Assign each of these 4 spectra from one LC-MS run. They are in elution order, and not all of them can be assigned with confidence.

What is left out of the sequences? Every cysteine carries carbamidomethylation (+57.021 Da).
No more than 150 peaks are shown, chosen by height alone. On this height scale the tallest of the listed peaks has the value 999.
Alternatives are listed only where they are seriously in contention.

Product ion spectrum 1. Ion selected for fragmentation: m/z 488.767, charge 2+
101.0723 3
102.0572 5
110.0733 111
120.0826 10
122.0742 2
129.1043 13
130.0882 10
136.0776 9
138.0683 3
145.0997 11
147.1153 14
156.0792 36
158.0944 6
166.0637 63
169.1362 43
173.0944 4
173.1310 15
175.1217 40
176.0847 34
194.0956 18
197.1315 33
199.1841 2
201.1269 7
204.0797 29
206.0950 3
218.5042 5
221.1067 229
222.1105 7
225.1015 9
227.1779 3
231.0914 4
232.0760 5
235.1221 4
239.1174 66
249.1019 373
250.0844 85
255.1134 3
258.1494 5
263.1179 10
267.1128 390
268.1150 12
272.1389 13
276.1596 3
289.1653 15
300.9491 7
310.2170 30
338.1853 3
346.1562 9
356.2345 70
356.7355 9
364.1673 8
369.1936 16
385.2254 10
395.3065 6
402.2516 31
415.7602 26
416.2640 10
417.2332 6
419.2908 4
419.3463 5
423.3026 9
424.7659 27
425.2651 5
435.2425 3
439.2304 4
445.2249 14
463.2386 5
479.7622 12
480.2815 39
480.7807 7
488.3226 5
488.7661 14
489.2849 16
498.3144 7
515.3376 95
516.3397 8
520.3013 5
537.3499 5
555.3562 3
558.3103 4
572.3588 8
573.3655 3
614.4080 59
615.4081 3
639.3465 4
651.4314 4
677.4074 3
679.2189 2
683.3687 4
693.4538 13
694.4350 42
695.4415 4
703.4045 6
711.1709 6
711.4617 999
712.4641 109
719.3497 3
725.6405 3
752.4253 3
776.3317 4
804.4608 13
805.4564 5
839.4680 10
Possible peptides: no peptide assigned

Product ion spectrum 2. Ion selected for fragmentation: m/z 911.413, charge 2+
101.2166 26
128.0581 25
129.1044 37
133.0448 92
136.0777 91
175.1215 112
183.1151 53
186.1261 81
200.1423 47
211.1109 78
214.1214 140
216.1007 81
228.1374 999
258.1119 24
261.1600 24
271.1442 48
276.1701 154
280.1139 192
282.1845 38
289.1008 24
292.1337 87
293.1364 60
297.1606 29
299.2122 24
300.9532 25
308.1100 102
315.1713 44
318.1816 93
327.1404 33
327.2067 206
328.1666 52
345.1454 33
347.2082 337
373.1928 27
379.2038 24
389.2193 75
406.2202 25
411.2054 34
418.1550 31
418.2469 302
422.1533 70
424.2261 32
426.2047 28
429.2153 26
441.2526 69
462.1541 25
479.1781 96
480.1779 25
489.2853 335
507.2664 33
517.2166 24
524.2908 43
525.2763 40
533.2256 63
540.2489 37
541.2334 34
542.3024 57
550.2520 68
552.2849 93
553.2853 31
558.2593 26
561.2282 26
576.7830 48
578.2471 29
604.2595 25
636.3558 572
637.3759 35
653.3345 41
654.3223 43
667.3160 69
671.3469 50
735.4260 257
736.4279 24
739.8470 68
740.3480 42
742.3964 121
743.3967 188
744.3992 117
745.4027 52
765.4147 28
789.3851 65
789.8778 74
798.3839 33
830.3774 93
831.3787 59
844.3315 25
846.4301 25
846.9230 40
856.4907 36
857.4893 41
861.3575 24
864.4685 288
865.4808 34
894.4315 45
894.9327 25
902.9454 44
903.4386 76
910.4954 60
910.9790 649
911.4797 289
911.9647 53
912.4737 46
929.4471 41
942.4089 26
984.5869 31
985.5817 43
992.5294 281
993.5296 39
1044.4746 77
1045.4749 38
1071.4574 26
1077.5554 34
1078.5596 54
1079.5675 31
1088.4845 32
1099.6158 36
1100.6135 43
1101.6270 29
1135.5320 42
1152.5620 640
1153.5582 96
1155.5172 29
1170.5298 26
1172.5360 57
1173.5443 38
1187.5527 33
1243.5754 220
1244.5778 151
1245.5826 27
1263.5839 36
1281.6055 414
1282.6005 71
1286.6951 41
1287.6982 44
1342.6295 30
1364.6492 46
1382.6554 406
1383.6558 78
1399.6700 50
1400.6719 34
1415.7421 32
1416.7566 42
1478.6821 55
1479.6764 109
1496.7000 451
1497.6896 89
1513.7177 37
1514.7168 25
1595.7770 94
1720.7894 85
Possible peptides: unknown

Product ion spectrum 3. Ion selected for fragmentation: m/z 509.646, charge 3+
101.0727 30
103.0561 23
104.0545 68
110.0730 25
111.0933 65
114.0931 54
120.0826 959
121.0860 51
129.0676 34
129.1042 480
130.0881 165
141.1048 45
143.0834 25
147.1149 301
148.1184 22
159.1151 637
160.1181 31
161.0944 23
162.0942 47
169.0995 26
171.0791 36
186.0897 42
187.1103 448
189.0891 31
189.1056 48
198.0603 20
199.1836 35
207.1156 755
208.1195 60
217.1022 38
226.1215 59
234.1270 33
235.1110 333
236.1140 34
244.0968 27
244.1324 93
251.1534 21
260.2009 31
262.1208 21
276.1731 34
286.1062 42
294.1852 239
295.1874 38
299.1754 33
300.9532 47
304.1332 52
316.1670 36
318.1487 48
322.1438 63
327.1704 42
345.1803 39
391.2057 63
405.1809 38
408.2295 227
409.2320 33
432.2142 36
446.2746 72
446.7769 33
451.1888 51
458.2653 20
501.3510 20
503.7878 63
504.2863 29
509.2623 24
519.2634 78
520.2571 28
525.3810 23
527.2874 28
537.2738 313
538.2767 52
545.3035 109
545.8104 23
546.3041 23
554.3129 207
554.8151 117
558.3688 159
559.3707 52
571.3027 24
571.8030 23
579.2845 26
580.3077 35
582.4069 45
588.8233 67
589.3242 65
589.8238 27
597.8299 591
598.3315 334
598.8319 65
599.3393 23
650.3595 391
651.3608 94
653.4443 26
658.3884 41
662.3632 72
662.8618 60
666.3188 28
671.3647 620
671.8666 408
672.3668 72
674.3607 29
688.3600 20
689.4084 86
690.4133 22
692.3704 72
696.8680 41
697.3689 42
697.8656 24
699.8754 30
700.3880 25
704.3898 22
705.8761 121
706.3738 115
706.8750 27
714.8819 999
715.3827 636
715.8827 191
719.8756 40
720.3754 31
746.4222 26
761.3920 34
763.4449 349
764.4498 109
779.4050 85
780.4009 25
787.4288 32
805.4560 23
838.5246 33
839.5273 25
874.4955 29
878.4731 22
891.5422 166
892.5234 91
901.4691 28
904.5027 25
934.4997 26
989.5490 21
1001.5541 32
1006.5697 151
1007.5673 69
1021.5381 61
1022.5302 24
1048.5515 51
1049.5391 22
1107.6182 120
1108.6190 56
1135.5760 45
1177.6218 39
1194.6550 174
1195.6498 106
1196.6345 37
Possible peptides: {"KIGLIGAGQMGGALLK": "fair, 70%"}
Peaks accounted for: y1-H2O (129.1042), y1 (147.1149), y1-NH3 (130.0881), y6 (558.3688), y7 (689.4084), Imm-M (104.0545), y6+i (559.3707), b6 (582.4069), b3-H2O(2+) (141.1048), b9 (838.5246), y2 (260.2009), Imm-Q (101.0727), y9 (874.4955), b7 (653.4443), b9+i (839.5273), b5 (525.3810), y7+i (690.4133), y1+i (148.1184), y5 (501.3510)
Further peaks fit a co-eluting peptide: VSFSTDKLIENFK, 3+, precursor 509.95. Ions: b2 (187.1103), y2 (294.1852), y3 (408.2295), y4 (537.2738), y5 (650.3595), y6 (763.4449), b8 (878.4731), y7 (891.5422), y8 (1006.5697), y9 (1107.6182), y10 (1194.6550)

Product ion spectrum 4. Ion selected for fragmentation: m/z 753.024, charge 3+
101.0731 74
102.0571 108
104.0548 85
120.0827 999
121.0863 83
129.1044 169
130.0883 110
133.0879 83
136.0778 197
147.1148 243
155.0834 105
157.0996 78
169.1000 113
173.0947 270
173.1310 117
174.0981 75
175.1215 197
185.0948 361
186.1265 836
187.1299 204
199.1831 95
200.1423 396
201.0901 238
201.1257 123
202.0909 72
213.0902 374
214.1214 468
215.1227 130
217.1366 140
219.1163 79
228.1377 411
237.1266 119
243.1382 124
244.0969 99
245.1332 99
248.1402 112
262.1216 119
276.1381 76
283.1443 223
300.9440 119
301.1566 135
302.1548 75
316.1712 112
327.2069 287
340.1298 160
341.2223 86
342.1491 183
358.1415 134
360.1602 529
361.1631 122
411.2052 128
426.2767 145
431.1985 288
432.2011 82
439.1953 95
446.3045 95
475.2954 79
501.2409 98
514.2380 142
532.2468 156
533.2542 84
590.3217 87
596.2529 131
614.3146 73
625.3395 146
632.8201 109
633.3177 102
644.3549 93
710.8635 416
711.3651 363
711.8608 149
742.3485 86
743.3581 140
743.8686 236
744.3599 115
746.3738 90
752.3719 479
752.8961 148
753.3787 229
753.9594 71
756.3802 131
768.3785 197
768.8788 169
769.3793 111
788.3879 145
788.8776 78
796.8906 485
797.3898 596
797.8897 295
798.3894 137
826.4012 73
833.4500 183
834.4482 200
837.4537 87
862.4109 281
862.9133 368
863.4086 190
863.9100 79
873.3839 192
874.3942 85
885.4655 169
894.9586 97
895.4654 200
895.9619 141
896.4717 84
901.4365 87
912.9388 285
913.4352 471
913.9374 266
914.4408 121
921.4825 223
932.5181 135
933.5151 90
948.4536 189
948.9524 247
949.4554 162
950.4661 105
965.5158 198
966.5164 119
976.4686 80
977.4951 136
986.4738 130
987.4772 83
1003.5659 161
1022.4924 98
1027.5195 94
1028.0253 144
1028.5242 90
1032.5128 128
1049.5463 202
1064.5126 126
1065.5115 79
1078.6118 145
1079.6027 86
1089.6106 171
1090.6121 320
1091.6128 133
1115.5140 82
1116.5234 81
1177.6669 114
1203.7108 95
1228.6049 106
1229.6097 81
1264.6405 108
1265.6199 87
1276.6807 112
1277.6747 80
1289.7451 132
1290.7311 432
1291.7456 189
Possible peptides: no confident match

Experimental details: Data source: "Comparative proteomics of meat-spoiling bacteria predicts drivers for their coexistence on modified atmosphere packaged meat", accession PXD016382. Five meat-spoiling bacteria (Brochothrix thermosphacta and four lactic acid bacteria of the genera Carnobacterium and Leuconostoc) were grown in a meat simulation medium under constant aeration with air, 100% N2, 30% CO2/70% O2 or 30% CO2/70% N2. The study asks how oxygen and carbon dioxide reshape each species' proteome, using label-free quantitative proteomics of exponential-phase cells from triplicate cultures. Recorded for this sample: material: bacterial cells; medium: meat simulation medium; time: exponential growth phase. Proteins were subjected to digestion with trypsin. Instrument: Q Exactive HF-X (fragmentation by HCD).